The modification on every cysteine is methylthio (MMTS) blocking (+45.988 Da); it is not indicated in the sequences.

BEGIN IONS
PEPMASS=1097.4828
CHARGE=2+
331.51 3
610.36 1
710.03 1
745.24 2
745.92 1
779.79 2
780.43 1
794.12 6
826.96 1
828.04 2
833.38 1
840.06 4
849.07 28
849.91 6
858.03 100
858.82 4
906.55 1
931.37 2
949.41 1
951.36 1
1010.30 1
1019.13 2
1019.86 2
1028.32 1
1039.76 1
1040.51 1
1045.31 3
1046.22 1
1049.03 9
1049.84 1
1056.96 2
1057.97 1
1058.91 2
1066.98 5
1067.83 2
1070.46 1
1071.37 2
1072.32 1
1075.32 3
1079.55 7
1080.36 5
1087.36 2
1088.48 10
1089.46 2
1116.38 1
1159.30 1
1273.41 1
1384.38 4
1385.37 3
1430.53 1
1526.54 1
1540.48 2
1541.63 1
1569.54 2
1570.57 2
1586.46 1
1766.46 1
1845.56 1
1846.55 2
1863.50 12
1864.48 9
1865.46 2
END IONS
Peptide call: CNTDKPAGAGGAPGGGGYGGGDRR, probability 0.90
Modifications: only the fixed ones
Molecular formula: C86H136N32O32S2
Monoisotopic mass: 2192.9440 Da
Precursor error: +3.2 ppm
Intensity explained: 56%
Bond coverage: 3 of 23
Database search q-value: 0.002
Taxon: Bemisia tabaci
Neutral mass: 2192.951 Da
Order not shown by the fragments: C1-D4, P6-D22
Marked peaks: y2+ at 331.51, y19++ at 794.12, y20-H2O++ at 849.07, y20++ at 858.03, b12-H2O+ at 1071.37, b12-H2O+ isotope at 1072.32, b22+ at 1863.50, b22+ isotope at 1864.48

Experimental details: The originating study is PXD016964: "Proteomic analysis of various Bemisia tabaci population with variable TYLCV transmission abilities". The biological source of the sample is Bemisia tabaci. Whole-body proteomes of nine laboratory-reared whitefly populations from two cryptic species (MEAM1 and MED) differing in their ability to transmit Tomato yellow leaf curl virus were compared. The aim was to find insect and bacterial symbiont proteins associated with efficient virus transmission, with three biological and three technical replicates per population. Proteins were proteolysed with trypsin. What were the spectra measured on? LTQ Orbitrap Velos. Fragment m/z values are accurate only to about 0.5.